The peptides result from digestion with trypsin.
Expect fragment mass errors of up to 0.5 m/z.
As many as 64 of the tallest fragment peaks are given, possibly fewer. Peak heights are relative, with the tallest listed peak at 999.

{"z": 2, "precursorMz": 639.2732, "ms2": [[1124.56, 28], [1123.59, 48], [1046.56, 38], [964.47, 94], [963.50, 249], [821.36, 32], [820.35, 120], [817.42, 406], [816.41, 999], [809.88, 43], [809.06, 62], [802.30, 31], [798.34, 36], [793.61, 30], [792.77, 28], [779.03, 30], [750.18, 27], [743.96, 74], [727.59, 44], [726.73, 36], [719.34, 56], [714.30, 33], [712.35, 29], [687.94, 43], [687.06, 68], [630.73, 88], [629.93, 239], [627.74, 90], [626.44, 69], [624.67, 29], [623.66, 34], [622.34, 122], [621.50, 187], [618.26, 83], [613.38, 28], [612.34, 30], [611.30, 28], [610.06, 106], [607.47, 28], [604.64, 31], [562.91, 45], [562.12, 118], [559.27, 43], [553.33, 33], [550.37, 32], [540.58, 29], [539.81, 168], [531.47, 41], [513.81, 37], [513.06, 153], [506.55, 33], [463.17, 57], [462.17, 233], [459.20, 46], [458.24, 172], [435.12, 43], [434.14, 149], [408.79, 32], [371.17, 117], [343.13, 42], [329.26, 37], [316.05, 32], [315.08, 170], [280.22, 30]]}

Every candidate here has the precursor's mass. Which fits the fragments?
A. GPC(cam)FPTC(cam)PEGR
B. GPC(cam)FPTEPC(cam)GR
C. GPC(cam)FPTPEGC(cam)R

Selected: A, GPC(cam)FPTC(cam)PEGR.

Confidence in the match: very high
Matched peaks: 315.08 [b3]; 343.13 [y3-18]; 408.79 [y7(2+)]; 434.14 [a4]; 458.24 [y4]; 459.20 [y4 13C]; 462.17 [b4]; 463.17 [b4 13C]; 559.27 [b5]; 562.12 [y9(2+)]; 618.26 [y5]; 719.34 [y6]; 798.34 [y7-18]; 802.30 [b7-18]; 816.41 [y7]; 817.42 [y7 13C]; 820.35 [b7]; 821.36 [b7 13C]; 963.50 [y8]; 964.47 [y8 13C]; 1123.59 [y9]; 1124.56 [y9 13C]